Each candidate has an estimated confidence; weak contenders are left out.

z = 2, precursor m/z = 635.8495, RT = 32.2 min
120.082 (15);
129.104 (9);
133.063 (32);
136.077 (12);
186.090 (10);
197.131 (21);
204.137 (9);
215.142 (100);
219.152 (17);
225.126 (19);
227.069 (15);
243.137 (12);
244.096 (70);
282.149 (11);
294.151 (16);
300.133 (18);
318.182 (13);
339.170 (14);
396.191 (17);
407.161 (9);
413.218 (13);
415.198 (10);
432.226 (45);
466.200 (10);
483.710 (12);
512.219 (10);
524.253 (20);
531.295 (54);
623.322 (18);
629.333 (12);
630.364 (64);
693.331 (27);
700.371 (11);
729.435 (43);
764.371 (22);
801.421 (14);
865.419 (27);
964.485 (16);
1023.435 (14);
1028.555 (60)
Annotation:
y2	204.137
y3	318.182
y4	432.226
y5	531.295
y6	630.364
y7	729.435
y11	1028.555
b2	243.137
y1-H2O	129.104
y4-NH3	415.198
b2-H2O	225.126
b3-H2O	282.149
b4-H2O	339.170
b5-H2O	396.191
b6-H2O	524.253
b7-H2O	623.322
a2	215.142
int GQ	186.090
int GGGQ	300.133
Rank 1: EIGGGQVVVNNGK, very high, 99%
Elemental formula: C53H91N17O19 | Calculated monoisotopic mass: 1269.6677 Da | Bond coverage: 7 of 12 | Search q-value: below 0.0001 | Residues the ladder does not order: E1-I2, G3-Q6, G12-K13
Probably mixed in: DQYTAGGLGDM(ox)K (2+, m/z 636.29): b2 244.096, y2 294.151, b3 407.161, y4 466.200, y7 693.331, y8 764.371, y9 865.419

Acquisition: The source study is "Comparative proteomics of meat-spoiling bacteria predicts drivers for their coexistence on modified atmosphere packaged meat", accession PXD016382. The proteins underwent trypsin digestion. Run on Q Exactive HF-X, fragmented with HCD.